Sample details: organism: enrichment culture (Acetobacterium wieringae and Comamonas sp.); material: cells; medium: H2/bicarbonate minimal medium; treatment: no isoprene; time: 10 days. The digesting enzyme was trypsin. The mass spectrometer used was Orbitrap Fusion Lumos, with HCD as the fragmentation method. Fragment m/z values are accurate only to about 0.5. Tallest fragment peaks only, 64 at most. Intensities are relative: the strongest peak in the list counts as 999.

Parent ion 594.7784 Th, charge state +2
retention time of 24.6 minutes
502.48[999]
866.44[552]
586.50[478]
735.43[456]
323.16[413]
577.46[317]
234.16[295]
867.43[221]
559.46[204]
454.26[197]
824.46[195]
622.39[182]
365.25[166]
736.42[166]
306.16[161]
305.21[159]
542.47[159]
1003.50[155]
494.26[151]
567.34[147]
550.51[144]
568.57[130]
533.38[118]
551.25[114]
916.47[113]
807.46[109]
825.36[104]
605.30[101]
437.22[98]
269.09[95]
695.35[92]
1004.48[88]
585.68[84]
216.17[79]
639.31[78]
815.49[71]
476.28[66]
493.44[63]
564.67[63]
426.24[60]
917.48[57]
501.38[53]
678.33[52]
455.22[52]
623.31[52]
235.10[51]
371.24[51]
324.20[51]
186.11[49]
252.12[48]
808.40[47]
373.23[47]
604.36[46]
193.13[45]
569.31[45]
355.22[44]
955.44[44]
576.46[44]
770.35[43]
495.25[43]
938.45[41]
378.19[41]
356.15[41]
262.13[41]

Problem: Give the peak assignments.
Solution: y(2) +SK (234.16), y(3) +M (365.25), y(4) +E (494.26), y(5) +Q (622.39), y(6) +I (735.43), y(7) +M (866.44), y(8) +H (1003.50), y(8)++ (502.48), y(9)++ +N (559.46), b(2) +AN (186.11), b(3) +H (323.16), b(4) +M (454.26), b(5) +I (567.34), b(6) +Q (695.35), b(7) +E (824.46), b(8) +M (955.44), y(2)-H2O (216.17), y(4)-H2O (476.28), y(5)-H2O (604.36), y(5)-NH3 (605.30), b(3)-H2O (305.21), b(3)-NH3 (306.16), b(4)-NH3 (437.22), b(6)-NH3 (678.33), b(7)-NH3 (807.46), b(8)-NH3 (938.45), a(4) (426.24), p-H2O++ (585.68), b(4) isotope (455.22), y(4) isotope (495.25), y(5) isotope (623.31), y(6) isotope (736.42), b(7)-NH3 isotope (808.40), b(7) isotope (825.36), y(7) isotope (867.43), y(8) isotope (1004.48)

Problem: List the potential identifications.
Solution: ANHMIQEMSK
Posterior probability: 99%

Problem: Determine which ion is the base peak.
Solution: m/z 502.48 represents y(8)++, namely the last 8 residues (HMIQEMSK), charge 2+.

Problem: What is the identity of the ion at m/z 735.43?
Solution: The ion observed at m/z 735.43 is y(6). It represents the last 6 residues (IQEMSK), charge 1+.